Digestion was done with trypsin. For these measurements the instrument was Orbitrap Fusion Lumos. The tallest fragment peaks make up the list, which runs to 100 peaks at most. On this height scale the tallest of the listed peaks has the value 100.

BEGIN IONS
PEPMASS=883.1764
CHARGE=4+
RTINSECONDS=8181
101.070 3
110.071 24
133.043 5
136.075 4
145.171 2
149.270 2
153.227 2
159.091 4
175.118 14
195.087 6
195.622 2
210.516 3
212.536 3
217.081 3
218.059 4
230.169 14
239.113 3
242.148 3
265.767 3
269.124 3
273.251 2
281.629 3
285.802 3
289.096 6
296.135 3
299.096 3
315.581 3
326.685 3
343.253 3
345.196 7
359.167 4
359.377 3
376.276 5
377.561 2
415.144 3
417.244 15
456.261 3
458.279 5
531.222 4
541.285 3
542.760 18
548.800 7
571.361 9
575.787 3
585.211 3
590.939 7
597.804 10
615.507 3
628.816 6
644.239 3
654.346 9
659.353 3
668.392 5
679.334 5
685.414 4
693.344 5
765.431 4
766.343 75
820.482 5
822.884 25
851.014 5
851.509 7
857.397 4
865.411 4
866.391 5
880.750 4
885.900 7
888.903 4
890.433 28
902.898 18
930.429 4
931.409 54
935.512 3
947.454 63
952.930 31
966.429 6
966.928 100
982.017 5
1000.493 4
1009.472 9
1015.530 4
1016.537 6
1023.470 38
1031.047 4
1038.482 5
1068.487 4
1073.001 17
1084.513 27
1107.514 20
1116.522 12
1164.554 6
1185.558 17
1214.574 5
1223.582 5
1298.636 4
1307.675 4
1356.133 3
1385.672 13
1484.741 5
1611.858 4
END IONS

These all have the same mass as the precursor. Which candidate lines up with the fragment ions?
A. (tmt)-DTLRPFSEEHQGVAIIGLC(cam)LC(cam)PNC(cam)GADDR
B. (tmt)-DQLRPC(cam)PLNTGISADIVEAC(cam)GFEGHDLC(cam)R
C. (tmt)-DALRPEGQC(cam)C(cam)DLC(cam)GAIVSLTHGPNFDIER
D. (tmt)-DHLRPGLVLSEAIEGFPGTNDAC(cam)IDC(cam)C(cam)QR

Option C.

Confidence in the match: 99%
Fragment matches: {"b_15^2": 966.93, "b_11^2": 766.34, "y_8": 947.45, "b_14^2": 931.41, "b_16^2": 1023.47, "y_7": 890.43, "y_9": 1084.51, "b_12^2": 822.88, "imm H": 110.07, "b_18-H2O^2": 1107.51, "b_13^2": 902.90, "y_9^2": 542.76, "b_17^2": 1073.00, "y_10": 1185.56, "y_3": 417.24, "whole tag": 230.17, "y_1": 175.12, "y_12": 1385.67, "b_18^2": 1116.52, "b_1": 345.20, "b_8^2": 548.80, "b_9^2": 628.82, "int QC(cam)": 289.10, "int HG": 195.09, "b_19-NH3^2": 1164.55, "b_26^3": 1038.48, "y_12^2": 693.34, "b_4-NH3": 668.39, "imm C(cam)": 133.04, "b_20^2": 1223.58, "y_5": 679.33, "y_13": 1484.74, "b_20-H2O^2": 1214.57, "b_4": 685.41, "int C(cam)G": 218.06, "y_8-NH3": 930.43, "b_22^3": 880.75, "int PNF": 359.17, "y_11": 1298.64, "int TH": 239.11, "b_6^2": 456.26, "int GPN": 269.12, "int THG": 296.14, "int GAI": 242.15, "imm Q": 101.07}